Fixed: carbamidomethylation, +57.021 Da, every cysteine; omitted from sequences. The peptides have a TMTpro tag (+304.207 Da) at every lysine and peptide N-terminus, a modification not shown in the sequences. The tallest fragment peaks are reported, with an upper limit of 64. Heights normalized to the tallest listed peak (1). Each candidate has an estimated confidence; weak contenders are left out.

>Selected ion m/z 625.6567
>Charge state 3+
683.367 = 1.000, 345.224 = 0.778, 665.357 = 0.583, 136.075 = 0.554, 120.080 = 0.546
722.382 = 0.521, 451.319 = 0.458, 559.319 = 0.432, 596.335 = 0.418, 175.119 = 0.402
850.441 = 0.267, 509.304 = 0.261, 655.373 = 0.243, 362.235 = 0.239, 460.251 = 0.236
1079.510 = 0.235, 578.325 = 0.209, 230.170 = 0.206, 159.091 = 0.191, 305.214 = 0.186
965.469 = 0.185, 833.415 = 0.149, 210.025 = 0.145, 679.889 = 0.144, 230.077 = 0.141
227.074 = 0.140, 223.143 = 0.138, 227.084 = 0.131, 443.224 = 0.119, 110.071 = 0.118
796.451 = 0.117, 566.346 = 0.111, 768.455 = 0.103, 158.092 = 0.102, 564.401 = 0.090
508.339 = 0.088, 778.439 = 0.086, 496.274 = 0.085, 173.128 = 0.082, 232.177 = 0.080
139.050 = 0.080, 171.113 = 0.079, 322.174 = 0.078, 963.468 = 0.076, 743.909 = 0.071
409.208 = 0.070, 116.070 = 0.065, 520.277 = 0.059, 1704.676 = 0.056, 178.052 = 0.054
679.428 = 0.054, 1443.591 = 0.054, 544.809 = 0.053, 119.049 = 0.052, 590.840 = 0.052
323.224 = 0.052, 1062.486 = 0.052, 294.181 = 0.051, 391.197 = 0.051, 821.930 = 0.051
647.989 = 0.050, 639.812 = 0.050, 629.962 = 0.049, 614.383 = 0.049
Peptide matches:
- GFSSINDQYVDGLR - secure, 99%
PTMs: only the fixed ones
Mass error: -0.6 ppm
Matched intensity: 71%
Backbone bonds with an ion: 12 of 13
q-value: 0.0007
Order not fixed by the main ion series: G12-L13
Fragment assignments: 175.119 y1 | 345.224 y3 | 460.251 y4 | 559.319 y5 | 722.382 y6 | 850.441 y7 | 965.469 y8 | 1079.510 y9 | 362.235 b1 | 509.304 b2 | 596.335 b3 | 683.367 b4 | 796.451 b5 | 158.092 y1-NH3 | 443.224 y4-NH3 | 833.415 y7-NH3 | 1062.486 y9-NH3 | 578.325 b3-H2O | 665.357 b4-H2O | 778.439 b5-H2O | 655.373 a4 | 768.455 a5 | 171.113 int(GL) | 230.077 int(ND) | 391.197 int(QYV) | 120.080 imm. F | 136.075 imm. Y | 305.214 whole tag

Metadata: The digesting enzyme was trypsin. Acquisition was done on Orbitrap Exploris 480. Note that fragments of known charge are reported as if singly charged.